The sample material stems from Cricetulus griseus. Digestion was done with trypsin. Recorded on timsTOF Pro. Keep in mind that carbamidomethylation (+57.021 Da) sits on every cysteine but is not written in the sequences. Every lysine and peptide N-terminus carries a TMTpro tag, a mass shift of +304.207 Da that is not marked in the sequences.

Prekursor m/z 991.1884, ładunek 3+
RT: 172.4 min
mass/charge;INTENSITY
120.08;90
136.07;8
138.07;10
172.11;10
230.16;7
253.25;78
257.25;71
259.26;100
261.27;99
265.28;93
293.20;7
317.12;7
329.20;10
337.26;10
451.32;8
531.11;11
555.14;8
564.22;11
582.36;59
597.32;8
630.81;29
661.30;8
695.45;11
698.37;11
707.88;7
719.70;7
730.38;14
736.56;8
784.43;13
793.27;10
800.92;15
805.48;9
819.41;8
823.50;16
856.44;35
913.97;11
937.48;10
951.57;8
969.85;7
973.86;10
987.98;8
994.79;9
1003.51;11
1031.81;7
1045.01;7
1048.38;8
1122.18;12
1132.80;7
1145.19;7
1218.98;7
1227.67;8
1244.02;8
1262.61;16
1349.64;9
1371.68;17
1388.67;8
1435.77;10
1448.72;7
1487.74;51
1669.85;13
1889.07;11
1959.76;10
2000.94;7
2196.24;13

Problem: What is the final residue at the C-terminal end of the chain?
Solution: Lysine, symbol K.

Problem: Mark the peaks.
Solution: 120.08 = immonium F; 451.32 = y1+; 564.22 = int CFQQ; 582.36 = y2+; 597.32 = b2+; 695.45 = y3+; 698.37 = b3+; 823.50 = y4+; 856.44 = b5+; 951.57 = y5+; 1003.51 = b6+; 1388.67 = b9+; 1487.74 = b10+

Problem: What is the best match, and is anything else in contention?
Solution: YETGTFQEQVLLCFQQLMK
Match probability: 99%

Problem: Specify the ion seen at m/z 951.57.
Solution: Peak at m/z 951.57, assigned y5+: the last 5 residues (QQLMK), charge 1+.

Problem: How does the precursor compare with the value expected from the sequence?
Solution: The deviation from the calculated m/z of 991.1900 is -1.6 ppm.

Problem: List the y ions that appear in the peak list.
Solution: y1, y2, y3, y4 and y5.

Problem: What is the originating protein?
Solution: Thymidylate kinase (Dtymk, A0A8C2QBX0), residues 151 to 169.